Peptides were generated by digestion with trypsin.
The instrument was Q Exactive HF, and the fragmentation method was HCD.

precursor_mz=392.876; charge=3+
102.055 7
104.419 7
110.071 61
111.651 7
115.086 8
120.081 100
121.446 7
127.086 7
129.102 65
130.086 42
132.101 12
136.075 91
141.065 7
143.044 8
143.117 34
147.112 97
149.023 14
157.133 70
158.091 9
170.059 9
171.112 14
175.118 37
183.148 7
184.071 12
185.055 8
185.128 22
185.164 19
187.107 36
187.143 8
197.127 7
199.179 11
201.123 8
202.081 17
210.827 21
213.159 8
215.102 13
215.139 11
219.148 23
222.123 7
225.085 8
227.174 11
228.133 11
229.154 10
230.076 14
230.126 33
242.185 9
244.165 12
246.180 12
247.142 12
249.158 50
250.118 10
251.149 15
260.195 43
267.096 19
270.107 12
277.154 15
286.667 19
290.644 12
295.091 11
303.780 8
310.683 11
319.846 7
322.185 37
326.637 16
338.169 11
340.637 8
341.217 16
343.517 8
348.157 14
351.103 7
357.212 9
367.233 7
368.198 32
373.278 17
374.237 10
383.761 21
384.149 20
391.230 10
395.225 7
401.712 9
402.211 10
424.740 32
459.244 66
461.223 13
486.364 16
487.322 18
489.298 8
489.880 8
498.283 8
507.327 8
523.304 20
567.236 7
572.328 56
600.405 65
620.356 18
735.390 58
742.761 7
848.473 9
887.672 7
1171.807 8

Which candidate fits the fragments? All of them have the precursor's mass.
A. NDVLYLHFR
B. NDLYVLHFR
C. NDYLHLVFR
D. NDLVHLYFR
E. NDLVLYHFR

The answer is NDVLYLHFR, option A. Matched b and y fragment ions: 11 for A, 7 for B, 3 for C, 5 for D and 7 for E.

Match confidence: high
Matched peaks:
* 110.071 = Imm-H
* 120.081 = Imm-F
* 136.075 = Imm-Y
* 158.091 = y1-NH3
* 175.118 = y1
* 202.081 = a2
* 230.076 = b2
* 230.126 = y3^2
* 286.667 = y4^2
* 322.185 = y2
* 368.198 = y5^2
* 424.740 = y6^2
* 459.244 = y3
* 572.328 = y4
* 735.390 = y5
* 848.473 = y6